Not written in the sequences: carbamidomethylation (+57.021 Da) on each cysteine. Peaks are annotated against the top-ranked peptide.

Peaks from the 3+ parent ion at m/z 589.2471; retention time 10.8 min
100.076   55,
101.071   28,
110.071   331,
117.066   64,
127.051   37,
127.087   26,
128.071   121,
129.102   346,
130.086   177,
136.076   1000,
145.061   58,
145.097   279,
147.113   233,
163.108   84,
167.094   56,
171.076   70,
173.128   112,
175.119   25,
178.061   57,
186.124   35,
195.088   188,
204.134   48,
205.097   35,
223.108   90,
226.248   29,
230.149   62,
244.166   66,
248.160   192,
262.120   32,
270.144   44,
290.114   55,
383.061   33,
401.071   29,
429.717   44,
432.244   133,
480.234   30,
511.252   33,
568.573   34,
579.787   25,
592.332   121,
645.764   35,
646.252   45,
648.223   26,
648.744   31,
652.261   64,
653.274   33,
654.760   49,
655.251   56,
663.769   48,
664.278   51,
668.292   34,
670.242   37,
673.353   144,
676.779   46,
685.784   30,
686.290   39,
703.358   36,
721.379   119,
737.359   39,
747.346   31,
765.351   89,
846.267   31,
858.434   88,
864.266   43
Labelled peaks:
y1 +K: 147.11
y2 +T: 248.16
y6: 592.33
y7 +E: 721.38
y8 +H: 858.43
y8^2+: 429.72
y12^2+: 686.29
b2 +GS: 145.06
y1-H2O: 129.10
y1-NH3: 130.09
y2-H2O: 230.15
y7-H2O: 703.36
b2-H2O: 127.05
b3-H2O: 290.11
a2: 117.07
SCE[Cation:Al]-H2O internal: 383.06
SCE[Cation:Al] internal: 401.07
immonium H: 110.07
immonium Y: 136.08
Likeliest peptide: GSYSCEVTHEGSTVTK with an aluminium ion in place of three protons (+23.958 Da); the site is not settled
P(correct): 40%
Lower-ranked matches: something unlisted (confidence 60%)
Measured neutral mass: 1764.719 Da

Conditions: Enzyme used for proteolysis: trypsin. Data acquired on Orbitrap Exploris 480.